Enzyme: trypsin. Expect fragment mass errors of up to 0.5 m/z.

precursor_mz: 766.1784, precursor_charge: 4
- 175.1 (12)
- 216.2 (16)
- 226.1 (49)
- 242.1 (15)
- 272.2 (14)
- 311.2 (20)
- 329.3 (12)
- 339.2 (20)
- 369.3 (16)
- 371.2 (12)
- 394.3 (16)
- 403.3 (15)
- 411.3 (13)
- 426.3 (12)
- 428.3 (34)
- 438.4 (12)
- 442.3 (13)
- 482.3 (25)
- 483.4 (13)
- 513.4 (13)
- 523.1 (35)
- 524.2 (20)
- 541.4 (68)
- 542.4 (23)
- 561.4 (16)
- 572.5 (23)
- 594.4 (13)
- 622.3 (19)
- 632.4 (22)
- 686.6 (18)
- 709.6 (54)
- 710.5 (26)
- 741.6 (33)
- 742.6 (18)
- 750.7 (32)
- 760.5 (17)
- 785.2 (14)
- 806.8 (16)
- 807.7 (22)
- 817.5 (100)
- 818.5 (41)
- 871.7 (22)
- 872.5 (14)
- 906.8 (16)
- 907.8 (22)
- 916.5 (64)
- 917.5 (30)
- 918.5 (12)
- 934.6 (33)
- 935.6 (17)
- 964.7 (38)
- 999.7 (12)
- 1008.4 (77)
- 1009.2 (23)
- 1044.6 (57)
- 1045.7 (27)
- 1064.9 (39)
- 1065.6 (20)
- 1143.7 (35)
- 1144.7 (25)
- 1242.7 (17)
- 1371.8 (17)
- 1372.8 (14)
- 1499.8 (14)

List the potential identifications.
SKLVLPAPQISDAELQEVVKVGQASEVAR
Assignment confidence: near certain, 99%

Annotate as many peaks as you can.
175.1 -> y1, 216.2 -> b2, 311.2 -> b3-H2O, 329.3 -> b3, 411.3 -> b4-NH3, 428.3 -> b4, 513.4 -> a5, 523.1 -> y10(2+), 541.4 -> b5, 542.4 -> b5 M+1, 561.4 -> y5, 572.5 -> y11(2+), 632.4 -> y6, 686.6 -> y13(2+), 709.6 -> b7, 710.5 -> b7 M+1, 741.6 -> y14-H2O(2+), 750.7 -> y14(2+), 760.5 -> y7, 785.2 -> y22(3+), 817.5 -> y8, 818.5 -> y8 M+1, 871.7 -> y16(2+), 906.8 -> b26(3+) or y17(2+), 916.5 -> y9, 917.5 -> y9 M+1, 934.6 -> b9, 935.6 -> b9 M+1, 964.7 -> y18(2+), 1008.4 -> y19(2+), 1044.6 -> y10, 1045.7 -> y10 M+1, 1064.9 -> y20(2+), 1143.7 -> y11, 1144.7 -> y11 M+1, 1242.7 -> y12, 1371.8 -> y13, 1372.8 -> y13 M+1, 1499.8 -> y14

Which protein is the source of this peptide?
Cell division cycle 5-like protein (Cdc5l, Q6A068), residues 293 to 321 (other genes whose proteins hold it: 5).